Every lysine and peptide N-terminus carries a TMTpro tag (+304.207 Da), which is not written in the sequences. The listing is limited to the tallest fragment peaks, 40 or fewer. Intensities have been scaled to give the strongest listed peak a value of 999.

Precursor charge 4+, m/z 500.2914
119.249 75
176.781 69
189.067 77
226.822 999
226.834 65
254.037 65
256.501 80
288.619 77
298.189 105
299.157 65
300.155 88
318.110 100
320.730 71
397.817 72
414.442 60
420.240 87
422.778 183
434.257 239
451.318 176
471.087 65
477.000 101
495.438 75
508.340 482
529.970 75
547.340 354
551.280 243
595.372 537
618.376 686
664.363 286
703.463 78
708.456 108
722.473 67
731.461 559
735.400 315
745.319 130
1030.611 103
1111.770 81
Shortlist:
1. ELALLEGMEISGK | 99%
Modified residues: only the fixed ones | Monoisotopic mass: 1997.1364 Da | Precursor error: +0.0 ppm | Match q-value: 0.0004 | Neutral mass: 1997.136 Da | Residues the ladder does not order: L5-G7, M8-E9
Peak annotations:
m/z 189.067: int. GM
m/z 298.189: y3²⁺
m/z 300.155: int. LEG
m/z 318.110: int. EGM
m/z 434.257: b1
m/z 451.318: y1
m/z 508.340: y2
m/z 547.340: b2
m/z 595.372: y3
m/z 618.376: b3
m/z 703.463: a4
m/z 708.456: y4
m/z 731.461: b4
m/z 1030.611: b7

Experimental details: Enzyme used for proteolysis: trypsin. The instrument in this experiment was Orbitrap Fusion Lumos.